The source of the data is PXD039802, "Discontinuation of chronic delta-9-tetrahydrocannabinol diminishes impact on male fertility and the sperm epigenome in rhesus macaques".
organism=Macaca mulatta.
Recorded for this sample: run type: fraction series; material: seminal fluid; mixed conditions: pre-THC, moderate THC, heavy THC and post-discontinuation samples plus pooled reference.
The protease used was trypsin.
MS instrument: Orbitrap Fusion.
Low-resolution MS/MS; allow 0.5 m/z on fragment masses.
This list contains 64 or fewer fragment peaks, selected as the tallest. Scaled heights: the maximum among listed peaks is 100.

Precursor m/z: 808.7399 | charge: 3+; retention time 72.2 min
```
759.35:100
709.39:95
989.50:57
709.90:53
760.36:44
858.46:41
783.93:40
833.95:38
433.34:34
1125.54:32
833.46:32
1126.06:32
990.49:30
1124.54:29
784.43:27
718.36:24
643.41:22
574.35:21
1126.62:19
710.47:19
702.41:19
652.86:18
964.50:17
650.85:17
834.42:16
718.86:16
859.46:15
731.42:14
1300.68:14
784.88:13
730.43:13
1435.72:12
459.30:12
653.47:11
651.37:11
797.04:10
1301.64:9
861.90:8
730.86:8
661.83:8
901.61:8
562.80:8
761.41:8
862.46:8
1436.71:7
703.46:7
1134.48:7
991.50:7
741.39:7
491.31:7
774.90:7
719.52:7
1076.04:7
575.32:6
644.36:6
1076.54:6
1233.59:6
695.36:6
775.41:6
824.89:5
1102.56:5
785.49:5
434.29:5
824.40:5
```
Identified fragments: y4 at 459.30, y5 at 574.35, y6 at 702.41, y7 at 759.35, y8 at 858.46, y9 at 989.50, y10 at 1102.56, y12 at 1300.68, y12 2+ at 650.85, y13 2+ at 730.86, b1 at 433.34, b3 at 643.41, b4 at 730.43, b6 at 964.50, b7 at 1124.54, b7 2+ at 562.80, b9 2+ at 661.83, b10 at 1435.72, b10 2+ at 718.36, b11 2+ at 783.93, b12 2+ at 833.46, b13 2+ at 861.90, b17 2+ at 1076.04, b18 2+ at 1125.54, y7-H2O at 741.39, b9-H2O 2+ at 652.86, b10-H2O 2+ at 709.39, b11-H2O 2+ at 774.90, b12-H2O 2+ at 824.40, b1 13C at 434.29, y5 13C at 575.32, b3 13C at 644.36, y6 13C at 703.46, y7 13C at 760.36, y8 13C at 859.46, y9 13C at 990.49, y12 13C at 1301.64, b10 13C at 1436.71
Top candidate: [TMTpro]-QPLSSM[Oxidation]C[Carbamidomethyl]PTIMVGQDGQVR
Probability: 0.99
Elemental formula: C94[13C]7H171N27[15N]2O33S3
Matched intensity: 70%
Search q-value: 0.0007
Residues the ladder does not order: P2-L3, S5-M6, P8-T9, G16-Q17